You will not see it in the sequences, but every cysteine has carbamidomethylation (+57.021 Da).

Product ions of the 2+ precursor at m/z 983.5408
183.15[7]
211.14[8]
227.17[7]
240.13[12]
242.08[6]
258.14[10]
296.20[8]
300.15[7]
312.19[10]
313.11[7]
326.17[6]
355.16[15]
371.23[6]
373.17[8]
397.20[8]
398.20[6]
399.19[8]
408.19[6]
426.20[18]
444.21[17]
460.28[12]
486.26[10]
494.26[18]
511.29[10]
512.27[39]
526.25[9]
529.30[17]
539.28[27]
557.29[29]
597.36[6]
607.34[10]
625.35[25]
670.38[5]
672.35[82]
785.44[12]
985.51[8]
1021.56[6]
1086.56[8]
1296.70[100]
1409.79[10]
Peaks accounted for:
- 460.28: y4
- 672.35: y6
- 785.44: y7
- 985.51: y9
- 1086.56: y10
- 1296.70: y12
- 1409.79: y13
- 300.15: b3
- 444.21: b5
- 557.29: b6
- 670.38: b7
- 258.14: y2-18
- 426.20: b5-18
- 539.28: b6-18
- 529.30: a6
- 183.15: int IP-28
- 211.14: int IP
- 227.17: int LI
- 312.19: int PLT
- 326.17: int IPD
- 371.23: int GSLI
- 373.17: int DGSL
- 397.20: int PDLA
- 512.27: int PLTAE
- 526.25: int PDLAE
- 625.35: int PLTAEI
Proposed sequence: LADGSLIPLTAEIPDLAEK (prob. 0.99)
Molecular formula: C88H148N20O30
Monoisotopic mass: 1965.0670 Da
Share of listed intensity explained: 79%
Organism: Phaeocystis antarctica
Neutral mass: 1965.067 Da
Order not fixed by the main ion series: L1-D3, G4-S5, P8-L9, A11-E12, P14-D15, L16-K19

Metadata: This one is from Phaeocystis antarctica. enzyme=trypsin. Note that the instrument was Q Exactive.